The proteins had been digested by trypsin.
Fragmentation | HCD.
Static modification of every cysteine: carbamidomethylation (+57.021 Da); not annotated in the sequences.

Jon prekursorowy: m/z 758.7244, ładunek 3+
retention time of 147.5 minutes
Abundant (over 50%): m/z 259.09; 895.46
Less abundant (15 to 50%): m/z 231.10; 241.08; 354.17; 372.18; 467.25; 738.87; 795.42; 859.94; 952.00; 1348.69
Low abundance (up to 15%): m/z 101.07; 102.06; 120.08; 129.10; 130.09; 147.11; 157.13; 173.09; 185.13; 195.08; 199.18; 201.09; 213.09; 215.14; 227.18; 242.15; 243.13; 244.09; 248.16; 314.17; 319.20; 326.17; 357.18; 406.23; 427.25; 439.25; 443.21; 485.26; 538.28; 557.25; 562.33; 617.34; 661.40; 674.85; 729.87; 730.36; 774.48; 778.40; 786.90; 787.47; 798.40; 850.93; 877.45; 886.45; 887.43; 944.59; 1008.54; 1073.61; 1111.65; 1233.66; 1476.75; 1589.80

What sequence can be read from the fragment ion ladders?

The precursor at m/z 758.7244 with charge 3+ has a neutral mass of 2273.151 Da.

Reading the y ions from the C-terminus, with water plus a proton (19.018) as the start:
y1 147.11: +128.09 = K
y2 248.16: +101.05 = T
y3 319.20: +71.04 = A
y4 406.23: +87.03 = S
y5 562.33: +156.10 = R
y6 661.40: +99.07 = V
y7 774.48: +113.08 = L/I
y9 944.59: +170.11 = a gap (could be A + V, or G + L/I, in either order)
y11 1233.66: +289.07 = a gap (could be C(+57.02) + E, in either order)
y12 1348.69: +115.03 = D
y13 1476.75: +128.06 = Q
Last y -> MH+ (whole peptide): 797.41 = unidentified residues

Stepping through the b ions from the N-terminus, beginning from a proton (1.007):
b2 259.09: +258.08 = a mass that would fit E + E
b3 372.18: +113.09 = L/I
b4 485.26: +113.08 = L/I

Between the cleavages of b 485.26 and y 1476.75, by the precursor mass: 313.16 = unidentified residues

The steps fix {258.08}LL{313.16}QD{289.07}{170.11}LVRSATK, where a mass stands for residues that they leave open. Any L could be I.

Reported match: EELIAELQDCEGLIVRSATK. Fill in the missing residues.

EE accounts for the 258.08 gap (calc. 258.085).
AEL accounts for the 313.16 gap (calc. 313.164).
C(cam)E accounts for the 289.07 gap (calc. 289.073).
GL accounts for the 170.11 gap (calc. 170.106).
Calculated mass 2273.157 Da; observed 2273.151 Da.

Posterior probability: 0.99
Peak assignments: imm Q (101.07); a1 (102.06); y1-H2O (129.10); y1-NH3 (130.09); y1 (147.11); IA-CO internal (157.13); AT internal (173.09); IA internal (185.13); LI-CO internal (199.18); AE internal (201.09); EL-CO internal (215.14); LI internal (227.18); a2 (231.10); b2-H2O (241.08); LQ internal (242.15); EL internal (243.13); QD internal (244.09); y2 (248.16); b2 (259.09); IAE internal (314.17); y3 (319.20); b3-H2O (354.17); LQD internal (357.18); b3 (372.18); y4 (406.23); ELIA internal (427.25); b4-H2O (467.25); b4 (485.26); b5-H2O (538.28); y5 (562.33); y11^2 (617.34); y6 (661.40); y12^2 (674.85); y13-H2O^2 (729.87); y13-NH3^2 (730.36); y13^2 (738.87); y7 (774.48); y14-NH3^2 (786.90); y14^2 (795.42); y15-H2O^2 (850.93); y15^2 (859.94); y16-H2O^2 (886.45); y16^2 (895.46); y9 (944.59); y17^2 (952.00); y18^2 (1008.54); y11 (1233.66); y12 (1348.69); y13 (1476.75)